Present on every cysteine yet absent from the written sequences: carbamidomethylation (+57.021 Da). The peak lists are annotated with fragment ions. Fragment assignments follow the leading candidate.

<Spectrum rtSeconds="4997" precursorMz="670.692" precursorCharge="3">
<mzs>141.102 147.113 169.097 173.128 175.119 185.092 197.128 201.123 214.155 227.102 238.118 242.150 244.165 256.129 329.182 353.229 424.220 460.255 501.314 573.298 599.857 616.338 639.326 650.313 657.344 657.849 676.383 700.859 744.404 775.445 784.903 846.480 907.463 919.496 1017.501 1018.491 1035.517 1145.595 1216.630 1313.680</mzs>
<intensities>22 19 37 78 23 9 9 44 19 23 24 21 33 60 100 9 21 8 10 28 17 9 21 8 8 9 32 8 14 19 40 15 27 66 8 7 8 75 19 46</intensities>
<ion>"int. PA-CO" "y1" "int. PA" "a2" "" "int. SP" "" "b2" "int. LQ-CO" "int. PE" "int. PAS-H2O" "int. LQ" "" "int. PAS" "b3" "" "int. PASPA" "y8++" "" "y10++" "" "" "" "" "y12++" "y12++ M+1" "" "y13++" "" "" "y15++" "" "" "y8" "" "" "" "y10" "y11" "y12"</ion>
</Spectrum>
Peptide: SLQLPASPAPEPSTRPAYK
Confidence in the match: confident
Runners-up: none close
Modified residues: none
Molecular formula: C90H144N24O28
Explained intensity: 74%
Cleavages seen: 9 of 18
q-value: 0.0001
Organism: Mus musculus
Order not fixed by the main ion series: S1-L2, P5-A6, P10-E11, P12-Y18

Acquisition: Sample species: Mus musculus. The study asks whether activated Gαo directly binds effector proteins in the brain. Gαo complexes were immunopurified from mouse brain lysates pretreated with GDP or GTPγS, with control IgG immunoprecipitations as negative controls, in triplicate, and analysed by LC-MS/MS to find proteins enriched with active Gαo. Sample details: material: whole brain lysate immunoprecipitate; treatment: control IgG IP; extract: gel plug in-gel tryptic digest. The protein sample was treated with trypsin for digestion. Tandem mass spectra were obtained on Q Exactive Plus.